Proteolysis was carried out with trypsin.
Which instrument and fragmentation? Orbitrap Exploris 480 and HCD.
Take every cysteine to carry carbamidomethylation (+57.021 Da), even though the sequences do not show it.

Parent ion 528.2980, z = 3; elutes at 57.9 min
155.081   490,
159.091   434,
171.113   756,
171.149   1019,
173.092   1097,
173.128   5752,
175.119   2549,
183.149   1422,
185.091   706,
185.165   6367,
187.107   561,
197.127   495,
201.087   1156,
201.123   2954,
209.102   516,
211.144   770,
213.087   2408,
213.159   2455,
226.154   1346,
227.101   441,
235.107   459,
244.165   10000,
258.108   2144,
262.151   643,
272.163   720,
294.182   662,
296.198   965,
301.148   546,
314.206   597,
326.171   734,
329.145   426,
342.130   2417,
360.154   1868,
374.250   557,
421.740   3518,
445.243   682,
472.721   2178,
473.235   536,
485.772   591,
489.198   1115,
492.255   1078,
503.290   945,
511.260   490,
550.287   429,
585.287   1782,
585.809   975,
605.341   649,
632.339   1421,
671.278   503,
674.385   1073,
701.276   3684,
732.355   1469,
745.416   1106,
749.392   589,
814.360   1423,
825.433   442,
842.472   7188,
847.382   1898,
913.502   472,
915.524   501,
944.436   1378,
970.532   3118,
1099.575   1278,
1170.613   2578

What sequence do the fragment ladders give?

Precursor record: m/z 528.2980 | charge 3+ | neutral mass 1581.872 Da.

The y series goes from the C-terminus, and its starting value is water plus a proton (19.018):
y1 175.119: +156.101 = R
y3 374.250: +199.131 = a gap that fits A + K (order open)
y4 503.290: +129.040 = E
y5 632.339: +129.049 = E
y6 745.416: +113.077 = L/I
y7 842.472: +97.056 = P
y8 913.502: +71.030 = A
y9 970.532: +57.030 = G
y10 1099.575: +129.043 = E
y11 1170.613: +71.038 = A
Gap from the last y ion to MH+: 412.27 = an open gap

b series from the N-terminal end, starting value H+ (1.007):
b2 213.159: +212.152 = a gap that fits L/I + V (order open)
b3 314.206: +101.047 = T

Across the two ladders, b 314.206 to the complement of y 1170.613: 99.07 = V

Reading, N- to C-terminus: [gap 212.152]TVAEGAPLEE[gap 199.131]R (unresolved stretches are given as masses). Leu and Ile weigh the same, so both are written L.

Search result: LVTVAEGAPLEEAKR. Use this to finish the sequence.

- LV: calculated 212.152, observed 212.152
- AK: calculated 199.132, observed 199.131
Its calculated mass is 1581.873 Da, and the precursor gives 1581.872.

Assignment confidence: 0.99
Labelled peaks: 175.119 (y1); 374.250 (y3); 503.290 (y4); 632.339 (y5); 745.416 (y6); 842.472 (y7); 421.740 (y7++); 913.502 (y8); 970.532 (y9); 485.772 (y9++); 1099.575 (y10); 550.287 (y10++); 1170.613 (y11); 585.809 (y11++); 213.159 (b2); 314.206 (b3); 825.433 (y7-NH3); 296.198 (b3-H2O); 185.165 (a2); 258.108 (internal AEG); 272.163 (internal TVA); 329.145 (internal AEGA)
Apparently also in the isolation window: IPDFPEDPK [z=2] - 211.144 (b2); 244.165 (y2); 326.171 (b3); 473.235 (b4); 585.287 (y5); 732.355 (y6); 814.360 (b7); 847.382 (y7); 944.436 (y8)